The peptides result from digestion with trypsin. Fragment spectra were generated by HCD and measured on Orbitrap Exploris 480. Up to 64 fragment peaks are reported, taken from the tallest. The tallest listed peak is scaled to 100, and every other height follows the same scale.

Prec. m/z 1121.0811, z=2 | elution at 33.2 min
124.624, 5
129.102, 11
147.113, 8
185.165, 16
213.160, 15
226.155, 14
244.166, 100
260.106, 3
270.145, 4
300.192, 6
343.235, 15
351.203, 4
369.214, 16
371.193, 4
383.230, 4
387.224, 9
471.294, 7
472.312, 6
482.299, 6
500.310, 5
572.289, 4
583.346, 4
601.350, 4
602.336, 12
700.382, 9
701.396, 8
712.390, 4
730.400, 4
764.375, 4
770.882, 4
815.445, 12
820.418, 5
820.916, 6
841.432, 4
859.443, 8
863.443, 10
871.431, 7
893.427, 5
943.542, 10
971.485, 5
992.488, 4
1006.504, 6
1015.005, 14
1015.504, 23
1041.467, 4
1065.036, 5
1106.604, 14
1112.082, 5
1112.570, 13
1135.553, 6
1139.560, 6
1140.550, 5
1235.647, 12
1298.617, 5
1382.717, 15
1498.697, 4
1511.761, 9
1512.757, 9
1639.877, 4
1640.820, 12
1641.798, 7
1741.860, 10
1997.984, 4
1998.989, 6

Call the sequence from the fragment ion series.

Precursor at m/z 1121.0811 and 2+, hence neutral mass 2240.148 Da.

y series (read from the C-terminus; start 19.018, water plus a proton):
y1 147.113: +128.095 = K
y2 244.166: +97.053 = P
y3 343.235: +99.069 = V
y4 471.294: +128.059 = Q
y5 602.336: +131.042 = M
y6 701.396: +99.060 = V
y7 815.445: +114.049 = N
y8 943.542: +128.097 = K
y9 1106.604: +163.062 = Y
y10 1235.647: +129.043 = E
y11 1382.717: +147.070 = F
y12 1511.761: +129.044 = E
y14 1741.860: +230.099 = possibly E + T, or M + V
The last y ion falls 499.29 short of MH+, which corresponds to a gap, not read here

Take a proton (1.007) as the start and read the b series from the N-terminus:
b2 213.160: +212.153 = possibly L/I + V
b3 300.192: +87.032 = S
b4 387.224: +87.032 = S
b5 500.310: +113.086 = L/I
b7 730.400: +230.090 = possibly E + T, or M + V
b8 859.443: +129.043 = E
b9 1006.504: +147.061 = F
b10 1135.553: +129.049 = E
b11 1298.617: +163.064 = Y
b ion 1997.984: +699.367 = a gap, not read here
Going from the last b ion to the whole peptide (MH+ minus water): 225.16 = possibly K + P

Reading, N- to C-terminus: [gap 212.153]SSL[gap 230.090]EFEYKNVMQVPK (unresolved stretches are given as masses). L is written for L/I.

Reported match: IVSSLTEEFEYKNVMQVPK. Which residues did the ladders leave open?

The gap of 212.153 is IV, calculated 212.152.
The gap of 230.090 is TE, calculated 230.090.
Calculated mass 2240.140 Da; observed 2240.148 Da.

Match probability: 99%
What each peak is:
mz,ion
129.102,y1-H2O
147.113,y1
185.165,a2
213.160,b2
226.155,y2-H2O
244.166,y2
260.106,internal MQ
300.192,b3
343.235,y3
369.214,b4-H2O
387.224,b4
471.294,y4
472.312,a5
482.299,b5-H2O
500.310,b5
583.346,b6-H2O
602.336,y5
701.396,y6
712.390,b7-H2O
730.400,b7
770.882,b13++
815.445,y7
820.418,b14++
820.916,b14++ iso1
841.432,b8-H2O
859.443,b8
871.431,y14++
943.542,y8
971.485,y16++
1006.504,b9
1015.005,y17++
1015.504,y17++ iso1
1106.604,y9
1112.082,precursor-H2O++
1112.570,precursor-NH3++
1135.553,b10
1235.647,y10
1298.617,b11
1382.717,y11
1511.761,y12
1512.757,y12 iso1
1741.860,y14
1997.984,b17
1998.989,b17 iso1